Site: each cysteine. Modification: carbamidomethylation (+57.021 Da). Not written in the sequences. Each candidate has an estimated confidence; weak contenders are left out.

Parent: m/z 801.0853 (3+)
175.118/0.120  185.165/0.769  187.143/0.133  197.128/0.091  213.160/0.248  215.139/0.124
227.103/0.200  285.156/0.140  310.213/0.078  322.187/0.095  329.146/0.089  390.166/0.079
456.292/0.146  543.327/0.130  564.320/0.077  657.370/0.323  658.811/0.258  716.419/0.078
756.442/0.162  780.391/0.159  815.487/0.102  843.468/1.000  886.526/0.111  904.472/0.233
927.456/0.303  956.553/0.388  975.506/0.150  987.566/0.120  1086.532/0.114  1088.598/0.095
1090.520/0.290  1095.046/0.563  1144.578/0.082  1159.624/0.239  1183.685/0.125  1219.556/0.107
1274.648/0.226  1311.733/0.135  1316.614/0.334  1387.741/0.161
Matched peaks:
| m/z | ion |
|---|---|
| 175.118 | y1 |
| 185.165 | a2 |
| 213.160 | b2 |
| 456.292 | y4 |
| 543.327 | y5 |
| 657.370 | y6 |
| 756.442 | y7 |
| 843.468 | y8 |
| 956.553 | y9 |
| 1086.532 | y20-NH3²⁺ |
| 1090.520 | b10 |
| 1095.046 | y20²⁺ |
| 1144.578 | y21²⁺ |
| 1183.685 | y11 |
| 1311.733 | y12 |
Best match: IVGDDEADFKQNLISVNSPIAR (prob. 0.99)
Chemical formula: C104H169N29O36
Calculated monoisotopic mass: 2400.2285 Da
Error: +2.3 ppm
Matched intensity: 55%
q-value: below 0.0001

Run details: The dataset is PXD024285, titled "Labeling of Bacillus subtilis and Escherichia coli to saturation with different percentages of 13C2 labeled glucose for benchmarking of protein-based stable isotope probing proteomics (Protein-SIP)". Organisms in this study: Escherichia coli and Bacillus subtilis subsp. subtilis 6051-HGW. The sample: strain: K12; material: cells; medium: M9 minimal medium with glucose; treatment: glucose-2-13C labeling; dose: 0% 13C2 glucose (natural abundance). The proteins underwent trypsin digestion. How were the spectra acquired? On Q Exactive Plus, using HCD.